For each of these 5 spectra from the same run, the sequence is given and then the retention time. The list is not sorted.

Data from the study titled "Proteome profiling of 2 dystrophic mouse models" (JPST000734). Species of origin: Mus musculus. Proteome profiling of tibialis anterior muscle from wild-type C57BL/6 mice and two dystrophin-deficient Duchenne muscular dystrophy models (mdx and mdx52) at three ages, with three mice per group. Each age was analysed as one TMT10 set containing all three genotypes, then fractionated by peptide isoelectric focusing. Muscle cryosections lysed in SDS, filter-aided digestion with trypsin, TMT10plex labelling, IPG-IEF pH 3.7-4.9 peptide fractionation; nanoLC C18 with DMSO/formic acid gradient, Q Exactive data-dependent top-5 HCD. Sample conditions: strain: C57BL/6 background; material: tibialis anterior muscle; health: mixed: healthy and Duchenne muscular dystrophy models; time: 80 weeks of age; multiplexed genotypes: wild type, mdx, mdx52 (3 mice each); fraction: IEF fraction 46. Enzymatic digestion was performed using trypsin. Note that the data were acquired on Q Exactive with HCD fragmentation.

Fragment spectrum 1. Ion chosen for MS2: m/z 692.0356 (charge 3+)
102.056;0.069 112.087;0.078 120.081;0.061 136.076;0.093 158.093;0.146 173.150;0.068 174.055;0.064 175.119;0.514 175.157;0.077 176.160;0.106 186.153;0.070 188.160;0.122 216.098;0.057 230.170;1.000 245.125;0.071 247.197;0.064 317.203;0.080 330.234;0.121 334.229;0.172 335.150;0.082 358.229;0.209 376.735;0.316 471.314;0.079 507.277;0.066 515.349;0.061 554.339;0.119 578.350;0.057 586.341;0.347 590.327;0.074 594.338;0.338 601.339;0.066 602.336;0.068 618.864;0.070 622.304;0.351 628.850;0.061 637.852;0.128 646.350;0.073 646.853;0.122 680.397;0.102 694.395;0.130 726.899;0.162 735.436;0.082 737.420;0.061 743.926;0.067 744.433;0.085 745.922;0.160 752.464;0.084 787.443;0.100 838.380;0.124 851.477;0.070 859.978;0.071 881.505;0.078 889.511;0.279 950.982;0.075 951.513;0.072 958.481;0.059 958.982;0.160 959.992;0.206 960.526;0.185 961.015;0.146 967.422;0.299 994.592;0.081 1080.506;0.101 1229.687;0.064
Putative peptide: [TMT6plex]-SW[Trp->Kynurenin]DSEEILEGYK[TMT6plex]R (high)
Fragment assignments: 102.06 is E immonium, 112.09 is R-17 immonium, 136.08 is Y immonium, 158.09 is y1-17, 175.12 is y1, 230.17 is whole tag, 317.20 is b1, 376.74 is y4^2, 507.28 is b2, 515.35 is y2-17, 554.34 is y7^2, 578.35 is internal GYK[TMT6plex], 618.86 is y8^2, 622.30 is b3, 726.90 is y10^2, 735.44 is y4-17, 752.46 is y4, 838.38 is b5, 881.51 is y5, 967.42 is b6, 994.59 is y6, 1080.51 is b7
Retention time: 43.3 min

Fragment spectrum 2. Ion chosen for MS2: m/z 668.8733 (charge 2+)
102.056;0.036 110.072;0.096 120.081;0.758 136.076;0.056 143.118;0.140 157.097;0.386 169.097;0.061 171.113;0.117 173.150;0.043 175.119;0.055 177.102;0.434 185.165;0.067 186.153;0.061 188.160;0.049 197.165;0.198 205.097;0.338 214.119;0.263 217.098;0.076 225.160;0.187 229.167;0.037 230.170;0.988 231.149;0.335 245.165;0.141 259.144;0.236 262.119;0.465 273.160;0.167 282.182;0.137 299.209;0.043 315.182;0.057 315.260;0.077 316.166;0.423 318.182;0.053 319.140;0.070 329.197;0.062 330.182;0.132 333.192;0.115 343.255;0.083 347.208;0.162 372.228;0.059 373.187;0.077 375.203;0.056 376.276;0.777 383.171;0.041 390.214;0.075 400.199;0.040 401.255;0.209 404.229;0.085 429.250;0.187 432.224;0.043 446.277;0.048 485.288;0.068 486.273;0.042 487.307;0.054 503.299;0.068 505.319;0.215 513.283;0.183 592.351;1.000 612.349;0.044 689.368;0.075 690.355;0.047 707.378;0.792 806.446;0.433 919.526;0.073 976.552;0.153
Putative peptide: GVGFGLVDSEK[TMT6plex] (very high)
Fragment assignments: 102.06 is E immonium, 120.08 is F immonium, 143.12 is internal GL-28, 157.10 is b2, 171.11 is internal GL, 177.10 is internal GF-28, 205.10 is internal GF, 214.12 is b3, 230.17 is whole tag, 262.12 is internal GFG, 318.18 is internal FGL, 375.20 is internal GFGL, 376.28 is y1, 400.20 is b5-18, 487.31 is y2-18, 505.32 is y2, 513.28 is b6-18, 592.35 is y3, 612.35 is b7-18, 689.37 is y4-18, 690.36 is y4-17, 707.38 is y4, 806.45 is y5, 919.53 is y6, 976.55 is y7
Retention time: 42.8 min

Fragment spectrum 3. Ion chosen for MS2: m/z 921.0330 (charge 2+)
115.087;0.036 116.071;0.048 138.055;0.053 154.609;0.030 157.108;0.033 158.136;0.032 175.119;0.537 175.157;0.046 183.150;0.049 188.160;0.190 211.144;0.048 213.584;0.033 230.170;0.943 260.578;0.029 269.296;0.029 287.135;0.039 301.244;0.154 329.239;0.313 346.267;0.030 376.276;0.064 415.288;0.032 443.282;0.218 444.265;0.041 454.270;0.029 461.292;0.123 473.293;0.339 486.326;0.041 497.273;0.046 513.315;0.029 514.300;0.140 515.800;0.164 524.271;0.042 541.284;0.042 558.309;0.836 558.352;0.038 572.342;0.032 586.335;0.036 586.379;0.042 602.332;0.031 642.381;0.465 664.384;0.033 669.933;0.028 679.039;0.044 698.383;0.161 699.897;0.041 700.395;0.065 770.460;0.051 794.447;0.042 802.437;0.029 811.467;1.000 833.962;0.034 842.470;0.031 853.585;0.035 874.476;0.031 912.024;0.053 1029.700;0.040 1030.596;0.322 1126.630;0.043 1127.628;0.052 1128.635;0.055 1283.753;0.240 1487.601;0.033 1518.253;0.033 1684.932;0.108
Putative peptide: [TMT6plex]-VNN[Deamidated]K[TMT6plex]DLPSPIER (very high)
Fragment assignments: 157.11 is y1-18, 175.12 is y1, 183.15 is internal LP-28, 211.14 is internal LP, 230.17 is whole tag, 287.14 is y2-17, 301.24 is a1, 329.24 is b1, 415.29 is a2, 443.28 is b2, 473.29 is internal N[Deamidated]K[TMT6plex], 497.27 is y4-17, 514.30 is y4, 524.27 is internal PSPIE, 541.28 is b3-17, 558.31 is b3, 572.34 is b6^2, 586.38 is internal K[TMT6plex]DL, 642.38 is y9^2, 664.38 is b8^2, 698.38 is y6, 699.90 is y10^2, 700.40 is y10^2+i, 794.45 is y7-17, 811.47 is y7, 912.02 is p-18^2, 1030.60 is b5, 1283.75 is y9
Retention time: 36.6 min

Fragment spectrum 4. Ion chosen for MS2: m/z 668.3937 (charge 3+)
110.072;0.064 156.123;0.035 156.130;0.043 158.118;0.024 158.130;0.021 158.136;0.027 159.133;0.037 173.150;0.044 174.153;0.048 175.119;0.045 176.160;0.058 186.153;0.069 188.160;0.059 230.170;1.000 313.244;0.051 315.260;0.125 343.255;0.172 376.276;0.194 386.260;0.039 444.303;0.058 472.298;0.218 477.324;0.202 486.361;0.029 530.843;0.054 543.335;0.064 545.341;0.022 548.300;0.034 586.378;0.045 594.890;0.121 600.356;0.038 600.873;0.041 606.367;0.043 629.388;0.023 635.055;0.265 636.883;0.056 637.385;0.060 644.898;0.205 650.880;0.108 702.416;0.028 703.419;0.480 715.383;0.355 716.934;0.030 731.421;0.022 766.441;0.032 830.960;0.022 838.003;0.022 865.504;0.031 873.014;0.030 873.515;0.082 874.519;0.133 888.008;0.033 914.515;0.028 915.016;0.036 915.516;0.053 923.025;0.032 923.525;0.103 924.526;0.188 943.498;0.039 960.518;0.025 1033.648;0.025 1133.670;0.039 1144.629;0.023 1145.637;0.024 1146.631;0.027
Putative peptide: [TMT6plex]-LEAGDK[Succinyl]K[TMT6plex]PETK[TMT6plex] (high)
Fragment assignments: 230.17 is whole tag, 315.26 is a1, 343.26 is b1, 376.28 is y1, 444.30 is a2, 472.30 is b2, 477.32 is y2, 530.84 is y5^2, 543.34 is b3, 586.38 is internal K[Succinyl]K[TMT6plex], 600.36 is b4, 606.37 is y3, 644.90 is y6^2, 650.88 is b7^2, 702.42 is y7^2, 703.42 is y4, 715.38 is b5, 766.44 is y9^2, 830.96 is y10^2, 943.50 is b6
Retention time: 29.4 min

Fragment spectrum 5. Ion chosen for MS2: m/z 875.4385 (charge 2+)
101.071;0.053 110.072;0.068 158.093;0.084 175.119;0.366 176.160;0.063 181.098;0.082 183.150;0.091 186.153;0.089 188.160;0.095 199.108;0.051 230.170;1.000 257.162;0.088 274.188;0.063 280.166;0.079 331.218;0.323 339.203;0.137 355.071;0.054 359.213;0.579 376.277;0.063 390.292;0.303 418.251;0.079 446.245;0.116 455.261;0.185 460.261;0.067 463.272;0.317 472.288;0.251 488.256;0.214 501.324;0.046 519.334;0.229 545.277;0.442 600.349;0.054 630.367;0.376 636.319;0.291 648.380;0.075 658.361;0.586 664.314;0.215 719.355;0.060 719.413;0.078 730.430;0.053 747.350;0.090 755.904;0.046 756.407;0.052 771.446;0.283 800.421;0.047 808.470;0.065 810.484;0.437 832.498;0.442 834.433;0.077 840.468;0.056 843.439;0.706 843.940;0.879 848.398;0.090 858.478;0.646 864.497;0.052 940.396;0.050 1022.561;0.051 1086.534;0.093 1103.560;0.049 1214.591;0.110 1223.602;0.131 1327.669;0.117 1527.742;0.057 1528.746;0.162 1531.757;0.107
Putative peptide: [TMT6plex]-ESW[Dioxidation]M[Oxidation]EPLQPTVR (high)
Fragment assignments: 101.07 is Q immonium, 158.09 is y1-17, 175.12 is y1, 230.17 is whole tag, 257.16 is y2-17, 274.19 is y2, 331.22 is a1, 339.20 is internal PLQ, 359.21 is b1, 418.25 is a2, 446.25 is b2, 455.26 is y4-17, 472.29 is y4, 600.35 is y5, 636.32 is a3, 664.31 is b3, 747.35 is b4-64, 810.48 is y7, 843.44 is p-64^2, 843.94 is p-64^2+i, 940.40 is b5, 1022.56 is y9-64, 1086.53 is b7-64, 1214.59 is b8-64, 1327.67 is y11-64
Retention time: 38.4 min